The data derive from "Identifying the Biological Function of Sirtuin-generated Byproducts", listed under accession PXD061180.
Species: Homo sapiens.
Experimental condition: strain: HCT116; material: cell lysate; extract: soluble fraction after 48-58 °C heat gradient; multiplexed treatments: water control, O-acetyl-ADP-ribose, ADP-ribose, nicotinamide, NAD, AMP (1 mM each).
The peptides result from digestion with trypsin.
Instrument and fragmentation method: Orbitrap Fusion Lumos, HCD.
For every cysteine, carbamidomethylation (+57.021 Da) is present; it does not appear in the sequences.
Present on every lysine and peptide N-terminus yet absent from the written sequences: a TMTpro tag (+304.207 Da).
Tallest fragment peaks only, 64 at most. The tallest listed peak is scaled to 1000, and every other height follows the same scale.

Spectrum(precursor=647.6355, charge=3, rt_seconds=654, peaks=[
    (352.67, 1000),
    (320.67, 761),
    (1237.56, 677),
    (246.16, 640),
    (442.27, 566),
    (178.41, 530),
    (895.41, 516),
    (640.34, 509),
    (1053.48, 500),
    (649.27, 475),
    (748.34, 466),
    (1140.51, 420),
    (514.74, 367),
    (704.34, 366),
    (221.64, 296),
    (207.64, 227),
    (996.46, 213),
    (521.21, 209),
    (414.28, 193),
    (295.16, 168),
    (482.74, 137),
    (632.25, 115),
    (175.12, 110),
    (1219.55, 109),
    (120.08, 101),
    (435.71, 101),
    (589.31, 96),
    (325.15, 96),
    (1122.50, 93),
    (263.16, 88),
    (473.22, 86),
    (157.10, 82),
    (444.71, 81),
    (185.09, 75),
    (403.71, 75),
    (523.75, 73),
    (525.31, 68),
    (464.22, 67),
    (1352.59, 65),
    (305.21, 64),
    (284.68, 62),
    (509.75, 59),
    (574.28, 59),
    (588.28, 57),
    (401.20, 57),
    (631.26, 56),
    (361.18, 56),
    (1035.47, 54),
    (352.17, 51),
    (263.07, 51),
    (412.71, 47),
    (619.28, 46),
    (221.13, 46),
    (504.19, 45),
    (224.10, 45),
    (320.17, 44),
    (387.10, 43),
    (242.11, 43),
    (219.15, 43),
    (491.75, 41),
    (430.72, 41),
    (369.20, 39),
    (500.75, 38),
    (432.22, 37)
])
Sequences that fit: {"HM[+15.9949]DPSGTFVQCDAR": "99%"}
Modifications: oxidation on M2
Chemical formula: C74[13C]7H126N22[15N]2O27S2
Calculated monoisotopic mass: 1939.8841 Da
Mass error: +0.3 ppm
Explained intensity: 79%
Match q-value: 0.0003
Neutral mass: 1939.885 Da
Peptide ends: one end was not made by the enzyme
Fragment assignments:
y1	175.12
y2	246.16
y3	361.18
y4	521.21
y5	649.27
y6	748.34
y7	895.41
y8	996.46
y9	1053.48
y10	1140.51
y11	1237.56
y11²⁺	619.28
y12	1352.59
b1	442.27
b1²⁺	221.64
b2	589.31
b2²⁺	295.16
b3	704.34
b3²⁺	352.67
b4²⁺	401.20
b5²⁺	444.71
b6²⁺	473.22
b7²⁺	523.75
y4-NH3	504.19
y5-H2O	631.26
y5-NH3	632.25
y9-H2O	1035.47
y10-H2O	1122.50
y11-H2O	1219.55
b2-CH4SO	525.31
b3-CH4SO	640.34
b5-H2O²⁺	435.71
b6-H2O²⁺	464.22
b7-H2O²⁺	514.74
b8-H2O²⁺	588.28
a1	414.28
internal PS-CO	157.10
internal PS	185.09
internal PSG-H2O	224.10
internal PSG	242.11
internal M[+15.9949]D	263.07
F immonium	120.08
tag ion	305.21